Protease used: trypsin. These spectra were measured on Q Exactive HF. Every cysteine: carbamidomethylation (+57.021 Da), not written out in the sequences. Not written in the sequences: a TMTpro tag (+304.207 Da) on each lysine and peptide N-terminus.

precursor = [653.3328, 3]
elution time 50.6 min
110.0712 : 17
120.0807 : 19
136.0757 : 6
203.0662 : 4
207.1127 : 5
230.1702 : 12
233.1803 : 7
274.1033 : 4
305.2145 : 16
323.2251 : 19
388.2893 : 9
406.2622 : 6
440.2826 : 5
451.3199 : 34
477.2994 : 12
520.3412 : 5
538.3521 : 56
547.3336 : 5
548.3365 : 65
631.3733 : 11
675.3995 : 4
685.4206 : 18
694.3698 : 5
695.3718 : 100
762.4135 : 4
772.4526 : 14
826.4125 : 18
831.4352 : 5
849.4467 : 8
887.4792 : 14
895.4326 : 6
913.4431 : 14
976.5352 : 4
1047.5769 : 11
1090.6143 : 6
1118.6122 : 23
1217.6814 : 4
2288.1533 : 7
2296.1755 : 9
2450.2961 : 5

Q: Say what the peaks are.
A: 120.0807 immonium F | 203.0662 internal DS | 274.1033 internal SAD | 305.2145 intact tag | 406.2622 b1 | 451.3199 y1 | 477.2994 b2 | 520.3412 a3 | 538.3521 y2 | 548.3365 b3 | 631.3733 b4-CH4SO | 685.4206 y3 | 695.3718 b4 | 762.4135 b5-CH4SO | 772.4526 y4 | 826.4125 b5 | 849.4467 b6-CH4SO | 887.4792 y5 | 895.4326 b6-H2O | 913.4431 b6

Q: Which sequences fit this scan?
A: {"TAAM[+15.9949]MSSADSFSK": "99%"}

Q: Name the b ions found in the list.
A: b1, b2, b3, b4, b5 and b6.

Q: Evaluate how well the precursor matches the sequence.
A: Error -0.8 ppm vs. calculated m/z 653.3333.

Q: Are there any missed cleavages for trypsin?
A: The peptide contains none.